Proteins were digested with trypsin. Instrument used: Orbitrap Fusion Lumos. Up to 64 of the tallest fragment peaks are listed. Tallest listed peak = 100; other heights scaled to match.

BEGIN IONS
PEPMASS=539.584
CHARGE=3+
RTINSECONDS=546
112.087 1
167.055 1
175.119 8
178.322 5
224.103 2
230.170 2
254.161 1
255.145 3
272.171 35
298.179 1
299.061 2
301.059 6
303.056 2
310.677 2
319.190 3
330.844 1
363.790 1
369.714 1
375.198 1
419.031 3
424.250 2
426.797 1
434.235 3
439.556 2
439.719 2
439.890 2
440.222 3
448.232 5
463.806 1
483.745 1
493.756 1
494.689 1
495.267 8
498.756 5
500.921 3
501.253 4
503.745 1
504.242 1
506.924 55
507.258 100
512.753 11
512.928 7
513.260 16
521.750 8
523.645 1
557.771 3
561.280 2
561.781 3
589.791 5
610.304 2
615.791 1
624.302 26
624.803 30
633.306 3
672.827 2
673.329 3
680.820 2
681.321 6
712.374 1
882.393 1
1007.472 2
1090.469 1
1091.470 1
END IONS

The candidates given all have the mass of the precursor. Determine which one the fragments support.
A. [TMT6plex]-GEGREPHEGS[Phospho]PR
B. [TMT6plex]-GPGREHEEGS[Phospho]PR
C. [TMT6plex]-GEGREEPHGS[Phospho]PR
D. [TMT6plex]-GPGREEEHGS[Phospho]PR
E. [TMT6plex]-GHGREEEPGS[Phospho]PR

Answer: E
b and y ions with a match: 5 for A, 4 for B, 5 for C, 4 for D and 8 for E.

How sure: confident
Ion assignments: 112.087 immonium R-NH3, 175.119 y1, 230.170 intact tag, 254.161 y2-H2O, 255.145 y2-NH3, 272.171 y2, 310.677 b4-NH3(2+), 319.190 b4(2+), 375.198 b5-NH3(2+), 424.250 b2, 439.719 b6-NH3(2+), 448.232 b6(2+), 495.267 y5-H3PO4, 503.745 b7-H2O(2+), 504.242 b7-NH3(2+), 506.924 parent-H3PO4(3+), 507.258 parent-H3PO4(3+) 13C, 512.753 b7(2+), 561.280 b8(2+), 589.791 b9(2+), 672.827 b11-H3PO4(2+), 673.329 b11-H3PO4(2+) 13C, 882.393 y8-H3PO4, 1007.472 b7-NH3